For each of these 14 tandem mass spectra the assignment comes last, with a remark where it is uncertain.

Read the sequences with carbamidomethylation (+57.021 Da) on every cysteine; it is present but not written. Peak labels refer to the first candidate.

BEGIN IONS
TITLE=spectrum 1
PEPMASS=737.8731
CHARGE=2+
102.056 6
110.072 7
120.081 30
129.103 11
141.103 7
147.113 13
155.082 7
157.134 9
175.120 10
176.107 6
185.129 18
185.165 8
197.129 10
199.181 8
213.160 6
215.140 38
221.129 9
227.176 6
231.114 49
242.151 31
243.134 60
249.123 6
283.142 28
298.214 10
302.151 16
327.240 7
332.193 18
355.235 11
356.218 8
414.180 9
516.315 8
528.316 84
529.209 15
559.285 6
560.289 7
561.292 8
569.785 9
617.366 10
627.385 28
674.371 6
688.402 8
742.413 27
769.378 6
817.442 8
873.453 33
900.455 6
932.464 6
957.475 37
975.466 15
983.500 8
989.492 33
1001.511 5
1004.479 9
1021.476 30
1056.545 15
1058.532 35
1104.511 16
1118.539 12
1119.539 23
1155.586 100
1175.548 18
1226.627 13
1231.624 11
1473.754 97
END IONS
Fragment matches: 147.113: y1 +K, 332.193: y4 +GGA, 528.316: y6 +PV, 627.385: y7 +V, 742.413: y8 +D, 873.453: y9 +M, 1001.511: y10 +Q, 1058.532: y11 +G, 1155.586: y12 +P, 1226.627: y13 +A, 249.123: b2 +FT, 129.103: y1-H2O, 983.500: y10-H2O, 569.785: y12-NH3++, 231.114: b2-H2O, 302.151: b3-H2O, 221.129: a2, 283.142: int(PGQ), 414.180: int(PGQM), 529.209: int(PGQMD), 120.081: imm. F
Peptide: FTAPGQMDVPVGGAK
Certainty: confident
Lower-ranked matches: none in contention

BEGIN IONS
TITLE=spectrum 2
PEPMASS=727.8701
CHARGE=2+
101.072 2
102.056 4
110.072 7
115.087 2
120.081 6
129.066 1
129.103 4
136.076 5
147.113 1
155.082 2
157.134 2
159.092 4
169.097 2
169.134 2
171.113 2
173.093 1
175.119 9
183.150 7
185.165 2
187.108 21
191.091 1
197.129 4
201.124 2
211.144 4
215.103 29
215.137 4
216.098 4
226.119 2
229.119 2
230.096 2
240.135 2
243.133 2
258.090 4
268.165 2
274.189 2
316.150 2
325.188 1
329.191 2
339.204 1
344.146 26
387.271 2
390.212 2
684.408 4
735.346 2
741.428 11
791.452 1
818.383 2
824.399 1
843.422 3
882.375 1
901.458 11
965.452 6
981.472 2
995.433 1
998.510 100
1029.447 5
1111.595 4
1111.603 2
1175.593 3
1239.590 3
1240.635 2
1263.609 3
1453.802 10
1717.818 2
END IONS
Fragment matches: 175.119: y1 +R, 274.189: y2 +V, 387.271: y3 +L, 684.408: y6 +PAE, 741.428: y7 +G, 901.458: y8 +C, 998.510: y9 +P, 1111.595: y10 +L, 1240.635: y11 +E, 215.103: b2 +DV, 344.146: b3 +E, 187.108: a2, 316.150: a3, 155.082: int(GP), 169.097: int(PA), 183.150: int(LP-CO), 201.124: int(VE-CO), 211.144: int(LP), 226.119: int(GPA), 229.119: int(VE), 230.096: int(PC-CO), 243.133: int(EL), 258.090: int(PC), 102.056: imm. E
Peptide: DVELPCGPAELVR
Certainty: confident
Lower-ranked matches: none in contention

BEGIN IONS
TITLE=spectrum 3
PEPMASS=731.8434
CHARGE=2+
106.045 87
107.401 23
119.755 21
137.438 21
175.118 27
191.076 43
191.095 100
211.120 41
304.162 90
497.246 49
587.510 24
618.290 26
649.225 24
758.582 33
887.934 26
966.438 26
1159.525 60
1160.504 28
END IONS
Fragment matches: 175.118: y1 +R, 304.162: y2 +E, 966.438: y9, 497.246: b5, 1159.525: b12, 211.120: b2-NH3
Peptide: ARPGDAHGGQPDER
Certainty: tentative
Lower-ranked matches: none in contention

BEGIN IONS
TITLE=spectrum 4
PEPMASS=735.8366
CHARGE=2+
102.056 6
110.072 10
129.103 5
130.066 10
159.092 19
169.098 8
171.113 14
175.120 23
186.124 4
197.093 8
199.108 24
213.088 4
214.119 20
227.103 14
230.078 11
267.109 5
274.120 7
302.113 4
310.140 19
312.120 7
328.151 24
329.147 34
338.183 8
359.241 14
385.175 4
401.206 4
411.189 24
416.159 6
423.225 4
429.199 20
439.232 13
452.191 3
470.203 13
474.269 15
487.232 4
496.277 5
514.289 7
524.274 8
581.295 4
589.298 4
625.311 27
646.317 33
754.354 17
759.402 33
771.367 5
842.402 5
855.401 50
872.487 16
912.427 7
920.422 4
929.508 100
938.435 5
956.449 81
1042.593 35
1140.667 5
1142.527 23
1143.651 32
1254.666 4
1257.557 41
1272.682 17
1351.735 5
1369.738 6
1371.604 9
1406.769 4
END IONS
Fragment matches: 175.120: y1 +R, 338.183: y2 +Y, 439.232: y3 +T, 625.311: y4 +W, 754.354: y5 +E, 855.401: y6 +T, 956.449: y7 +T, 1142.527: y8 +W, 1257.557: y9 +D, 1371.604: y10 +N, 214.119: b2 +VN, 329.147: b3 +D, 938.435: y7-H2O, 197.093: b2-NH3, 312.120: b3-NH3, 186.124: a2, 416.159: int(NDW), 102.056: imm. E, 159.092: imm. W
Peptide: VNDWTTEWTYR
Certainty: confident
Lower-ranked matches: none in contention

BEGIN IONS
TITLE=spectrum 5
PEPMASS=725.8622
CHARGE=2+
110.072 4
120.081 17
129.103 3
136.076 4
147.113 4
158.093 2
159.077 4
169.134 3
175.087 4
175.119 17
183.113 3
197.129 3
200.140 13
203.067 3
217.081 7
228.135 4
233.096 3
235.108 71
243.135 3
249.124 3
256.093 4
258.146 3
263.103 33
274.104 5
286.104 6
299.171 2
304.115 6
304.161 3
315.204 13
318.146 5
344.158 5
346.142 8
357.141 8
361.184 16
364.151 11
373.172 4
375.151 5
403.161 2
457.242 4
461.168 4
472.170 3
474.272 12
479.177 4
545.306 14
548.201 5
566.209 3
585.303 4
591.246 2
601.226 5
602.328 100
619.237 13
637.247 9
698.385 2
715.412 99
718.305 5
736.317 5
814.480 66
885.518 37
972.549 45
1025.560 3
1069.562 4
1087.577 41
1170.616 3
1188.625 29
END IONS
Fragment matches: 175.119: y1 +R, 304.161: y2 +E, 361.184: y3 +G, 474.272: y4 +L, 545.306: y5 +A, 602.328: y6 +G, 715.412: y7 +L, 814.480: y8 +V, 885.518: y9 +A, 972.549: y10 +S, 1087.577: y11 +D, 1188.625: y12 +T, 263.103: b2 +DF, 364.151: b3 +T, 479.177: b4 +D, 566.209: b5 +S, 637.247: b6 +A, 736.317: b7 +V, 158.093: y1-NH3, 344.158: y3-NH3, 457.242: y4-NH3, 585.303: y6-NH3, 698.385: y7-NH3, 1069.562: y11-H2O, 1170.616: y12-H2O, 346.142: b3-H2O, 461.168: b4-H2O, 548.201: b5-H2O, 619.237: b6-H2O, 718.305: b7-H2O, 235.108: a2, 159.077: int(SA), 203.067: int(DS), 217.081: int(TD), 249.124: int(FT), 256.093: int(DSA-H2O), 258.146: int(SAV), 274.104: int(DSA), 286.104: int(TDS-H2O), 299.171: int(GALG), 304.115: int(TDS), 373.172: int(DSAV), 375.151: int(TDSA), 120.081: imm. F
Peptide: DFTDSAVLGALGER
Certainty: confident
Lower-ranked matches: none in contention

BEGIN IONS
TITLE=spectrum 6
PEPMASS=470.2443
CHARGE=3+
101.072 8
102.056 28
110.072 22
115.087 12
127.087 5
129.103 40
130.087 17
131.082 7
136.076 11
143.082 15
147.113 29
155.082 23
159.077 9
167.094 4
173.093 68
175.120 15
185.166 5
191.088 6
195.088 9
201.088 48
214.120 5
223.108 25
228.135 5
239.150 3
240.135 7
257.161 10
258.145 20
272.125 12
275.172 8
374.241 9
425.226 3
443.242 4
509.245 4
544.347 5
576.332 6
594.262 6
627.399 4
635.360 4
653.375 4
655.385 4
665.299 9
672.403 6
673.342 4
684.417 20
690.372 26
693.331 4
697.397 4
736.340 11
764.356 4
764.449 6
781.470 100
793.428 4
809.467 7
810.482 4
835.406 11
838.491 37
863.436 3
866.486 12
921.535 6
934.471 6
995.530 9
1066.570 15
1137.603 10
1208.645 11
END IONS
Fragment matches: 147.113: y1 +K, 275.172: y2 +Q, 374.241: y3 +V, 544.347: y5 +AV, 672.403: y6 +Q, 809.467: y7 +H, 866.486: y8 +G, 995.530: y9 +E, 1066.570: y10 +A, 1137.603: y11 +A, 1208.645: y12 +A, 201.088: b2 +AE, 272.125: b3 +A, 129.103: y1-H2O, 130.087: y1-NH3, 257.161: y2-H2O, 258.145: y2-NH3, 655.385: y6-NH3, 509.245: b11-H2O++, 173.093: a2, 214.120: int(AAA), 101.072: imm. Q, 102.056: imm. E, 110.072: imm. H
Peptide: AEAAAEGHQAVVQK
Certainty: confident
Lower-ranked matches: none in contention

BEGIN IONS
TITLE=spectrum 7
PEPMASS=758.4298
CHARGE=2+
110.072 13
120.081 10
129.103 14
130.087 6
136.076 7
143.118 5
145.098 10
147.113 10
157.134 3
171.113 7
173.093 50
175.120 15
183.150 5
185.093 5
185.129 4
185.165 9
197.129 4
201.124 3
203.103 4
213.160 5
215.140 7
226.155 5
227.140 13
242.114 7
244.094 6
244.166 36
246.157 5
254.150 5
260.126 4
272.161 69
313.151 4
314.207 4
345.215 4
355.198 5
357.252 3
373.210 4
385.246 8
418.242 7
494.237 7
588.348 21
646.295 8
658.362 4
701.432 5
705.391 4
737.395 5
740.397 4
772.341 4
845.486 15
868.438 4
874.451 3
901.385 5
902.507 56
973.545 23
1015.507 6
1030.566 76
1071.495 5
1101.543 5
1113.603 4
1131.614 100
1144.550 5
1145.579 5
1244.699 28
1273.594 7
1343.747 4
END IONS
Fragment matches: 175.120: y1 +R, 246.157: y2 +A, 418.242: y4 +AT, 588.348: y6 +GL, 701.432: y7 +I, 845.486: y9 +SG, 902.507: y10 +G, 973.545: y11 +A, 1030.566: y12 +G, 1131.614: y13 +T, 1244.699: y14 +I, 173.093: b2 +TA, 272.161: b3 +V, 385.246: b4 +I, 1113.603: y13-H2O, 254.150: b3-H2O, 740.397: b9-H2O, 145.098: a2, 244.166: a3, 357.252: a4, 143.118: int(AV-CO), 157.134: int(LA-CO), 171.113: int(AV), 185.129: int(LA), 185.165: int(VI-CO), 197.129: int(IT-H2O), 213.160: int(VI), 215.140: int(IT), 314.207: int(VIT)
Peptide: TAVITGAGSGIGLATAR
Certainty: confident
Lower-ranked matches: none in contention

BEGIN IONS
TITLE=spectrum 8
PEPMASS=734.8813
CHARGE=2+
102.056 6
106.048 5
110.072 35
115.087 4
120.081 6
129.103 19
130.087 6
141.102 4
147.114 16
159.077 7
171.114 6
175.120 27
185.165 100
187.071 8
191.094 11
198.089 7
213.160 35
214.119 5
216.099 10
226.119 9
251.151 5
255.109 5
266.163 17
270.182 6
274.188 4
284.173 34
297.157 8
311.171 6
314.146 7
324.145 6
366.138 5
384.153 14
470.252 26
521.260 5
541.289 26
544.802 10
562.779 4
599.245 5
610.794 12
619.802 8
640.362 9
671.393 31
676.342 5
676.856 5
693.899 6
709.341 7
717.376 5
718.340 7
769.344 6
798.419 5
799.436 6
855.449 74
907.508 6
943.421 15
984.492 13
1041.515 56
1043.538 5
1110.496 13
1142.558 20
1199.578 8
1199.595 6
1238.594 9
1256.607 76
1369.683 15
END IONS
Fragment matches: 147.114: y1 +K, 284.173: y2 +H, 470.252: y3 +W, 541.289: y4 +A, 640.362: y5 +V, 855.449: y8 +GGT, 984.492: y9 +E, 1041.515: y10 +G, 521.260: y10++, 1142.558: y11 +T, 1199.578: y12 +G, 1256.607: y13 +G, 1369.683: y14 +L, 213.160: b2 +VL, 270.182: b3 +G, 129.103: y1-H2O, 130.087: y1-NH3, 266.163: y2-H2O, 562.779: y11-H2O++, 1238.594: y13-H2O, 619.802: y13-H2O++, 676.342: y14-H2O++, 185.165: a2, 159.077: int(GT), 171.114: int(LG), 187.071: int(GE), 198.089: int(GGT-H2O), 216.099: int(GGT), 324.145: int(WH), 102.056: imm. E, 110.072: imm. H
Peptide: VLGGTGEGGTVAWHK
Certainty: confident
Lower-ranked matches: none in contention

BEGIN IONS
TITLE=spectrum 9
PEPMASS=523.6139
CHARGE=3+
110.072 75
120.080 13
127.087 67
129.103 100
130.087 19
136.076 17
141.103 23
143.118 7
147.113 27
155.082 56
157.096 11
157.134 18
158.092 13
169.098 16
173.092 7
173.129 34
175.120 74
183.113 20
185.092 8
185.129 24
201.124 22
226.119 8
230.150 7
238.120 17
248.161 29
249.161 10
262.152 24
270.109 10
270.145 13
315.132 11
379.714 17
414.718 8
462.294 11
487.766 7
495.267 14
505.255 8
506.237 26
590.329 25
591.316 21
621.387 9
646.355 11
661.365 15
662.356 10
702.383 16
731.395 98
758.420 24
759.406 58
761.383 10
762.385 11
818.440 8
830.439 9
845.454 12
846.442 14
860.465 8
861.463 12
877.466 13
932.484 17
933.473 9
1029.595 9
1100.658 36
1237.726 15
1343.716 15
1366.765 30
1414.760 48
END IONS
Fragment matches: 147.113: y1 +K, 248.161: y2 +T, 462.294: y4 +TI, 731.395: y7 +PGD, 1029.595: y10 +GLK, 1343.716: y13 +DQA, 1414.760: y14 +A, 155.082: b2 +GP, 226.119: b3 +A, 129.103: y1-H2O, 130.087: y1-NH3, 230.150: y2-H2O, 127.087: a2, 270.109: int(PGD), 315.132: int(ADQ)
Peptide: GPADQAGLKPGDTITK
Certainty: fairly confident
Lower-ranked matches: none in contention

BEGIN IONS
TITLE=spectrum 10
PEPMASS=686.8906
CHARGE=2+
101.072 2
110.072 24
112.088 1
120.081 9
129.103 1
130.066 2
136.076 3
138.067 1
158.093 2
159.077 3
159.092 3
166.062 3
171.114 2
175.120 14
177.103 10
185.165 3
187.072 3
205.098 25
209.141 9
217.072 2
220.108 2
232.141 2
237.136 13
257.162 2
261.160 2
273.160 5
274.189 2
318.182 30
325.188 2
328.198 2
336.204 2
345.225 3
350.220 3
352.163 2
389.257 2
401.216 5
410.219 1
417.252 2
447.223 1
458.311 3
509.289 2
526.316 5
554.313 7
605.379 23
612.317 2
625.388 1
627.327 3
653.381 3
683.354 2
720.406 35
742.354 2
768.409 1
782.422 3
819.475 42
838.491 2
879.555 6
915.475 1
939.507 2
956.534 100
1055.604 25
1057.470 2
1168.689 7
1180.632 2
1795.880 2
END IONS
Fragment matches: 175.120: y1 +R, 274.189: y2 +V, 345.225: y3 +A, 458.311: y4 +L, 605.379: y5 +F, 720.406: y6 +D, 819.475: y7 +V, 956.534: y8 +H, 1055.604: y9 +V, 1168.689: y10 +L, 205.098: b2 +GF, 318.182: b3 +L, 417.252: b4 +V, 554.313: b5 +H, 653.381: b6 +V, 768.409: b7 +D, 915.475: b8 +F, 158.093: y1-NH3, 257.162: y2-NH3, 328.198: y3-NH3, 939.507: y8-NH3, 177.103: a2, 389.257: a4, 526.316: a5, 625.388: a6, 171.114: int(AV), 209.141: int(VH-CO), 237.136: int(VH), 261.160: int(FL), 336.204: int(VHV), 350.220: int(LVH), 352.163: int(HVD), 447.223: int(DFLA), 110.072: imm. H, 112.088: imm. R-NH3, 120.081: imm. F
Peptide: GFLVHVDFLAVR
Certainty: confident
Lower-ranked matches: none in contention

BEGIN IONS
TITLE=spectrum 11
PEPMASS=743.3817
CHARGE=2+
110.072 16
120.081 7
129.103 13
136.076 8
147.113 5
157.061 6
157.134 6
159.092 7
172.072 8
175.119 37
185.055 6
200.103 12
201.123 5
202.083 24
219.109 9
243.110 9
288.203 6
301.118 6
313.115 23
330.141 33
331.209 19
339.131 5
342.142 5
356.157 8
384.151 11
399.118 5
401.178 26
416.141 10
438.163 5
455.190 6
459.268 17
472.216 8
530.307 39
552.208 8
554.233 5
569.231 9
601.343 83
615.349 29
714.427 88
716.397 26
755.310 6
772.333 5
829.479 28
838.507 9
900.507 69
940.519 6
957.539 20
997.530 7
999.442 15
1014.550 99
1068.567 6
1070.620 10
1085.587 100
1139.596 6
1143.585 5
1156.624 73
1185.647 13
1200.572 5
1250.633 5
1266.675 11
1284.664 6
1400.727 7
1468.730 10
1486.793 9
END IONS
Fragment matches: 175.119: y1 +R, 331.209: y3 +GV, 459.268: y4 +Q, 530.307: y5 +A, 601.343: y6 +A, 714.427: y7 +L, 900.507: y8 +W, 1014.550: y9 +N, 1085.587: y10 +A, 1156.624: y11 +A, 202.083: b2 +SN, 330.141: b3 +Q, 401.178: b4 +A, 472.216: b5 +A, 772.333: b7 +NW, 997.530: y9-NH3, 1068.567: y10-NH3, 1139.596: y11-NH3, 185.055: b2-NH3, 313.115: b3-NH3, 384.151: b4-NH3, 455.190: b5-NH3, 569.231: b6-NH3, 755.310: b7-NH3, 200.103: int(QA), 243.110: int(NQ), 159.092: imm. W
Peptide: SNQAANWLAAQGVR
Certainty: confident
Lower-ranked matches: none in contention

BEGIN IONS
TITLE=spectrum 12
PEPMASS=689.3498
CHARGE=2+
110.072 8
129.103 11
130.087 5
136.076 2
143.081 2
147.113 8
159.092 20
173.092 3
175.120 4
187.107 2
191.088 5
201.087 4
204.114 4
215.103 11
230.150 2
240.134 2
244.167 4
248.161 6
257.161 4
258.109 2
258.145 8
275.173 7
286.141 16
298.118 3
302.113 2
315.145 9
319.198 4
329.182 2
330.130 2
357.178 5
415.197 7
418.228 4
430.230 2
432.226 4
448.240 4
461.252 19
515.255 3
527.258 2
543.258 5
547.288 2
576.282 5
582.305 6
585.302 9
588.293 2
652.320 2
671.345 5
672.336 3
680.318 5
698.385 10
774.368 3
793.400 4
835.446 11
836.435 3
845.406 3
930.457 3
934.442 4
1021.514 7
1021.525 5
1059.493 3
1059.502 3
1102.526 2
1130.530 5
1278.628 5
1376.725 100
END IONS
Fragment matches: 147.113: y1 +K, 248.161: y2 +T, 319.198: y3 +A, 448.240: y4 +E, 585.302: y5 +H, 698.385: y6 +L, 835.446: y7 +H, 418.228: y7++, 1021.525: y8 +W, 582.305: y10++ +AA, 1278.628: y11 +D, 215.103: b2 +VD, 286.141: b3 +A, 357.178: b4 +A, 543.258: b5 +W, 680.318: b6 +H, 793.400: b7 +L, 930.457: b8 +H, 1059.502: b9 +E, 129.103: y1-H2O, 130.087: y1-NH3, 230.150: y2-H2O, 430.230: y4-H2O, 187.107: a2, 258.145: a3, 329.182: a4, 652.320: a6, 143.081: int(AA), 173.092: int(AT), 201.087: int(EA), 258.109: int(DAA), 110.072: imm. H, 159.092: imm. W
Peptide: VDAAWHLHEATK
Certainty: confident
Lower-ranked matches: none in contention

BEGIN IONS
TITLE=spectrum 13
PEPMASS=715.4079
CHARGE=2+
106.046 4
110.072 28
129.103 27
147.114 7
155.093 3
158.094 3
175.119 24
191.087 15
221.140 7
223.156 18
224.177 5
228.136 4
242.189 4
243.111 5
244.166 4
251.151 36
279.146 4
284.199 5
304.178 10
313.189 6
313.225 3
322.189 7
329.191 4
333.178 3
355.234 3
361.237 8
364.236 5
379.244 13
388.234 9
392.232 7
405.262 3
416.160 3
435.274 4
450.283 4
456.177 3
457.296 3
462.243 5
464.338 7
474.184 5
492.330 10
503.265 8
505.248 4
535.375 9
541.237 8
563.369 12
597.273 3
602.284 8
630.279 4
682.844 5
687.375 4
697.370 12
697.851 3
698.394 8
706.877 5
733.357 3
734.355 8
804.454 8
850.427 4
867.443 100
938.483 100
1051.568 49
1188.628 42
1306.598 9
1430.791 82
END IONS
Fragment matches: 175.119: y1 +R, 867.443: y8, 938.483: y9 +A, 1051.568: y10 +I, 1188.628: y11 +H, 242.189: b2 +KI, 379.244: b3 +H, 492.330: b4 +I, 563.369: b5 +A, 158.094: y1-NH3, 850.427: y8-NH3, 224.177: b2-H2O, 361.237: b3-H2O, 464.338: a4, 535.375: a5, 223.156: int(IH-CO), 243.111: int(QN), 251.151: int(IH), 322.189: int(HIA), 364.236: int(IHI), 435.274: int(IHIA), 110.072: imm. H
Peptide: KIHIAPQGPQNAR
Certainty: fairly confident
Lower-ranked matches: none in contention

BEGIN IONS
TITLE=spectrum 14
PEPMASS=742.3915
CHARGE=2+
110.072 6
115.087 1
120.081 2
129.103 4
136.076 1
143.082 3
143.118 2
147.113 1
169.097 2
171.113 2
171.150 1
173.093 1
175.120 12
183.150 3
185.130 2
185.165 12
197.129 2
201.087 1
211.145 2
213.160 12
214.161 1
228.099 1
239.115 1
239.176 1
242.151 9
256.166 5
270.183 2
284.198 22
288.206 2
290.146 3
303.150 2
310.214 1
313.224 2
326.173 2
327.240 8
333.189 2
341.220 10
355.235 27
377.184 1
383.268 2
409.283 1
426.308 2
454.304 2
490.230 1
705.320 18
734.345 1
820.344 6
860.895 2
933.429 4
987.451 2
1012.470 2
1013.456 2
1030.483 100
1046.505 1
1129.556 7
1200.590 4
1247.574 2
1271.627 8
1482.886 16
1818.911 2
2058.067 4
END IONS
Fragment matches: 175.120: y1 +R, 290.146: y2 +D, 490.230: y4 +AE, 705.320: y7 +GSA, 820.344: y8 +D, 933.429: y9 +L, 1030.483: y10 +P, 1129.556: y11 +V, 1200.590: y12 +A, 1271.627: y13 +A, 213.160: b2 +VI, 284.198: b3 +A, 355.235: b4 +A, 454.304: b5 +V, 1012.470: y10-H2O, 1013.456: y10-NH3, 185.165: a2, 327.240: a4, 426.308: a5, 115.087: int(AA-CO), 143.082: int(AA), 143.118: int(AV-CO), 171.113: int(AV), 173.093: int(AE-CO), 183.150: int(PL-CO), 185.130: int(IA), 197.129: int(VP), 201.087: int(AE), 211.145: int(PL), 242.151: int(AAV), 256.166: int(IAA), 310.214: int(VPL), 326.173: int(PLD)
Peptide: VIAAVPLDGSAAEDR
Certainty: confident
Lower-ranked matches: none in contention

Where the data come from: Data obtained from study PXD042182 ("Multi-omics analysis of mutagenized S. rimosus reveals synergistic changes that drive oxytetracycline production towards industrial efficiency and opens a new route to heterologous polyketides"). Taxonomy: Streptomyces rimosus subsp. rimosus. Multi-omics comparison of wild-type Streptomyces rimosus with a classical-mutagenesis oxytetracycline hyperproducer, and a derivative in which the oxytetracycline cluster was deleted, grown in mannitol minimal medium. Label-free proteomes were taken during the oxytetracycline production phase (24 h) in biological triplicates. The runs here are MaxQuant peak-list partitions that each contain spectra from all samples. The digest was prepared with trypsin. The instrument in this experiment was Q Exactive HF. Charge deconvolution was applied to those fragments whose charge was readable.